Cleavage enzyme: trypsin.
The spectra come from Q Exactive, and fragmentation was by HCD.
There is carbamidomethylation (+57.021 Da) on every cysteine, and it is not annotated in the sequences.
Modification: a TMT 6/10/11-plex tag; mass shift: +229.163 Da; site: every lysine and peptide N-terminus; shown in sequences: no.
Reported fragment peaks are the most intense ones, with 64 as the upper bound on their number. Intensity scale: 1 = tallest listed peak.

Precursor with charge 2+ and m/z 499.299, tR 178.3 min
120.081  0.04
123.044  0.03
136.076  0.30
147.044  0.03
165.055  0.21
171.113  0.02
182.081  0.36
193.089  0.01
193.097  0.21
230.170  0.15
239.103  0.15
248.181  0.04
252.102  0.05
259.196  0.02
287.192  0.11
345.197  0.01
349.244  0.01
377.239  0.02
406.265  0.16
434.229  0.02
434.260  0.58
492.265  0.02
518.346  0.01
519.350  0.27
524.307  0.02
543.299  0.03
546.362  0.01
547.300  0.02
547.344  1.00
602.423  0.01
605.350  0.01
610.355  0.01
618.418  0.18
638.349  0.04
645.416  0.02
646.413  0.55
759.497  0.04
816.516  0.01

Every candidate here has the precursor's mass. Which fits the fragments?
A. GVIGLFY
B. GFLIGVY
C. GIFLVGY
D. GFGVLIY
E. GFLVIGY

E, namely GFLVIGY. Matched fragment ions of the b and y series: 3 for A, 5 for B, 6 for C, 4 for D and 8 for E.

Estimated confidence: 0.98
Explained peaks: 182.08 -> y1; 239.10 -> y2; 287.19 -> b1; 434.26 -> b2; 547.34 -> b3; 646.41 -> b4; 759.50 -> b5; 816.52 -> b6; 259.20 -> a1; 406.27 -> a2; 519.35 -> a3; 618.42 -> a4; 171.11 -> internal IG; 120.08 -> imm F; 136.08 -> imm Y; 230.17 -> whole tag